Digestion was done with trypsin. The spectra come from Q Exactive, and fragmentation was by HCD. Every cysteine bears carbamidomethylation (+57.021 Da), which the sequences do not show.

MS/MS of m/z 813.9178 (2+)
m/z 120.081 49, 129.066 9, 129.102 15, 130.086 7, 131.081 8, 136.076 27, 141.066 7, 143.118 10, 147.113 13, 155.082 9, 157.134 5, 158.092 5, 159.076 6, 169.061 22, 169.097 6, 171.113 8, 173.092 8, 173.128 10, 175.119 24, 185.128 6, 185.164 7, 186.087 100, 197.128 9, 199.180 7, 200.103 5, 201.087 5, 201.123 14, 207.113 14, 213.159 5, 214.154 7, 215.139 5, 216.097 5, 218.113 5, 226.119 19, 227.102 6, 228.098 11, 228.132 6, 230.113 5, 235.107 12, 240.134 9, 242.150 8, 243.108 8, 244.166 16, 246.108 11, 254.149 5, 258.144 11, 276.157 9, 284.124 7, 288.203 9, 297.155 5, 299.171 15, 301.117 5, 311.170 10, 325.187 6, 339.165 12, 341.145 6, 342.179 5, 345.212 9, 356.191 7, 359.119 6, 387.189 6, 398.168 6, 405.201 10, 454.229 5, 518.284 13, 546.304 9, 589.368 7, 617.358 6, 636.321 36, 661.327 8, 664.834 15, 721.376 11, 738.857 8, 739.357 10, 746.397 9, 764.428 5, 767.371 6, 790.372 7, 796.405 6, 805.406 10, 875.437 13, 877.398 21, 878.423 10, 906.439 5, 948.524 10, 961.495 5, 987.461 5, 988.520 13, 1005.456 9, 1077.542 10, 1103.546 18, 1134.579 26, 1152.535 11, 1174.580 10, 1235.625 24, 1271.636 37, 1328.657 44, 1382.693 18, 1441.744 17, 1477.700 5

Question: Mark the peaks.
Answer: y1 +K = 147.113, y2 +E = 276.157, y3 +E = 405.201, y4 +L = 518.284, y6 +EV = 746.397, y7 +E = 875.437, y8 +L = 988.520, y9 +D = 1103.546, y10 +A = 1174.580, y11 +P = 1271.636, y11++ = 636.321, y12 +G = 1328.657, y12++ = 664.834, y13 +L = 1441.744, y13++ = 721.376, b2 +GQ = 186.087, b3 +L = 299.171, b4 +G = 356.191, y1-H2O = 129.102, y1-NH3 = 130.086, y2-H2O = 258.144, y3-H2O = 387.189, b2-NH3 = 169.061, b4-NH3 = 339.165, a2 = 158.092, p-NH3++ = 805.406, int GPA = 226.119, int PAD = 284.124, int GPAD = 341.145

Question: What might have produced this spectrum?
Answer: GQLGPADLEEVLEEK (confidence 0.99)

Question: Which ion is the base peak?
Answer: What appears at m/z 186.087 is b2, namely the first 2 residues (GQ), charge 1+.